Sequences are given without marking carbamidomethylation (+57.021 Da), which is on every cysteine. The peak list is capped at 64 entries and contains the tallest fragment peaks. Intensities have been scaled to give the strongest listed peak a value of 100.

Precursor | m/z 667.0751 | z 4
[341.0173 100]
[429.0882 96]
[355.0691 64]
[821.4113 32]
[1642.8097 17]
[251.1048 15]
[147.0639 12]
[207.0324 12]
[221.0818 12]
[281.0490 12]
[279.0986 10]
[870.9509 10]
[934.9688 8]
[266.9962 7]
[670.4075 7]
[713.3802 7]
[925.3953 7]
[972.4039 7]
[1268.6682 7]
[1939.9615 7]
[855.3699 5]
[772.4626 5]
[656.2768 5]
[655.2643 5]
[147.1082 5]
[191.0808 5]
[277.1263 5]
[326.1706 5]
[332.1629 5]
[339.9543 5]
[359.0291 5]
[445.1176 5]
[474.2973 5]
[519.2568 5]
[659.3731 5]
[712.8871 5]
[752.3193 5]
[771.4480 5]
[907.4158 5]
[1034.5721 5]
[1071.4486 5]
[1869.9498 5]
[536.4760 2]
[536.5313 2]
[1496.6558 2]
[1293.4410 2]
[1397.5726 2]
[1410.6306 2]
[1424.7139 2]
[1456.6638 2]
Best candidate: DYASFAAAGAVGCGVTHGAMTPIDVVK
P(correct): 90%
Close rivals: none close
Modifications: only the fixed ones; Intensity explained: 21%; Bonds covered: 10 of 26; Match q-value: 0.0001; Observed mass: 2664.271 Da; Stretches of unproven order: D1-Y2, A3-A6, G9-A10, G12-C13, G14-V15, T16-M20, P22-K27
Annotated peaks: 251.10 (a2) | 279.10 (b2) | 326.17 (internal-PID) | 655.26 (b6) | 670.41 (y6) | 712.89 (y14(2+)) | 771.45 (y7) | 821.41 (y16(2+)) | 870.95 (y17(2+)) | 925.40 (b10) | 934.97 (y19(2+)) | 1268.67 (y12) | 1939.96 (y20)

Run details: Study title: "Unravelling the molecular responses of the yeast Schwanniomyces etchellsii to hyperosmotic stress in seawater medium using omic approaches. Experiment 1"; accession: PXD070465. The sample: organism: Schwanniomyces etchellsii; strain: CECT 11406; material: yeast cells. Enzyme used for proteolysis: trypsin. Tandem mass spectra were obtained on TripleTOF 6600+.